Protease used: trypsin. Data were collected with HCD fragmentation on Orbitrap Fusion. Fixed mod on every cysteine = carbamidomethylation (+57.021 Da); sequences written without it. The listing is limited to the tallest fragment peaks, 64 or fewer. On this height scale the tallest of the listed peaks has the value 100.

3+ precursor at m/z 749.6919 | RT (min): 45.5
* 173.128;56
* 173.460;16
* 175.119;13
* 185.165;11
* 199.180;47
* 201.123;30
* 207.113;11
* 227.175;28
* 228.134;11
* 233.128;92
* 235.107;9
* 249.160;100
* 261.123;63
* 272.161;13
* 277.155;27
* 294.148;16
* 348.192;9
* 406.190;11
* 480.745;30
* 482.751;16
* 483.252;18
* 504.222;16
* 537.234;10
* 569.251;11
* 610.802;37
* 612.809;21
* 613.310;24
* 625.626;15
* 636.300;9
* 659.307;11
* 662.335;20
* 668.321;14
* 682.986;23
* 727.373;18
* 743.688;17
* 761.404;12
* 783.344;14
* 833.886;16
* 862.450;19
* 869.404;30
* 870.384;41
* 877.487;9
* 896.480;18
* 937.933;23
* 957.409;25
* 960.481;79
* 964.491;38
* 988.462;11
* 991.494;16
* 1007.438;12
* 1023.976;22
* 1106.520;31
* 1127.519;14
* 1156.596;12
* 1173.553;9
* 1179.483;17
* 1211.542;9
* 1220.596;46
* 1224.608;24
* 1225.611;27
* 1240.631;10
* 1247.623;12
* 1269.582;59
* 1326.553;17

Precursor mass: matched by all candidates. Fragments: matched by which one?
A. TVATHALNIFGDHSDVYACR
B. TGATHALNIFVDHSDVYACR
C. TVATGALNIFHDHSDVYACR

Result: A, TVATHALNIFGDHSDVYACR.

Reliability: 99%
Fragment annotation: 173.128: a2, 870.384: y7, 869.404: y15^2, 201.123: b2, 937.933: y16^2, 682.986: y18^3, 1023.976: y18^2, 743.688: prec-H2O^3, 1326.553: y11, 1179.483: y10, 504.222: y8^2, 833.886: y14^2, 668.321: y5, 783.344: y6, 175.119: y1, 272.161: b3, 1007.438: y8, 659.307: y17^3, 406.190: y3, 988.462: y17^2, 569.251: y4, 1240.631: b12
Probably co-isolated: YIPYPNLVQDM(+15.99)K [z=2] - 277.155: b2, 294.148: y2, 537.234: y4, 636.300: y5, 960.481: y8, 1220.596: y10